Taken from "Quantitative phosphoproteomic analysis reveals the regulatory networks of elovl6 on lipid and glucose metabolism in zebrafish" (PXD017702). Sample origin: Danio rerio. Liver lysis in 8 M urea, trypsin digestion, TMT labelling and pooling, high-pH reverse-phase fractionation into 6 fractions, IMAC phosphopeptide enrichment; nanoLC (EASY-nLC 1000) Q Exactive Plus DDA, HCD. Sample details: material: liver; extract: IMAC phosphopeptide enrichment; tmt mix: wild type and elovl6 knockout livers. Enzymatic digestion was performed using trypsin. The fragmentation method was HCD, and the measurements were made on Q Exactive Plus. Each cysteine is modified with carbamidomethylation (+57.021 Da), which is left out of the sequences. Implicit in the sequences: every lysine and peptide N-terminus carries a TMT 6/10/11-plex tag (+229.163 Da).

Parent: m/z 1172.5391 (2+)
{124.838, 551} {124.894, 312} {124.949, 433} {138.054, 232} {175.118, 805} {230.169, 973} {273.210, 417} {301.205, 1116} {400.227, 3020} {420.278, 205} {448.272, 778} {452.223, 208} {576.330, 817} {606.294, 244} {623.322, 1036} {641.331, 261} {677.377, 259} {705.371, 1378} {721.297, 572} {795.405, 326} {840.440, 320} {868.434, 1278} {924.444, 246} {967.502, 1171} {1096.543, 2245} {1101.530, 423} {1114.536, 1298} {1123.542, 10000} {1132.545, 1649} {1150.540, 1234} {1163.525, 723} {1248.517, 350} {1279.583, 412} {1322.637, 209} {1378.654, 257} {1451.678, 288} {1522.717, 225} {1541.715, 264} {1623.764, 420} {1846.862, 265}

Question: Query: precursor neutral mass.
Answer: 2343.064 Da, found by subtracting 1.00728 from the m/z and multiplying the difference by 2.

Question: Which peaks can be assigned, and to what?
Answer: precursor-H3PO4(2+) at 1123.542, y3 at 400.227, b7 at 1096.543, b4 at 705.371, b5 at 868.434, y11-H3PO4 at 1150.540, b6 at 967.502, b1 at 301.205, y6-H3PO4 at 623.322, tag ion at 230.169, b3 at 576.330, y1 at 175.118, b2 at 448.272, precursor-H2O(2+) at 1163.525, y6 at 721.297, b12 at 1623.764, a1 at 273.210, y12-H3PO4 at 1279.583, y11 at 1248.517, y8-H3PO4 at 795.405, a5 at 840.440, b10 at 1451.678, b15-H3PO4 at 1846.862, y14-H3PO4 at 1541.715, a4 at 677.377, y13-H3PO4 at 1378.654, y9-H3PO4 at 924.444, b11 at 1522.717, b9 at 1322.637, a2 at 420.278

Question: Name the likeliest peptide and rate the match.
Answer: AFQEYVEPEEATPGS(ph)PQR
Estimated probability: 0.99
Other possibilities: none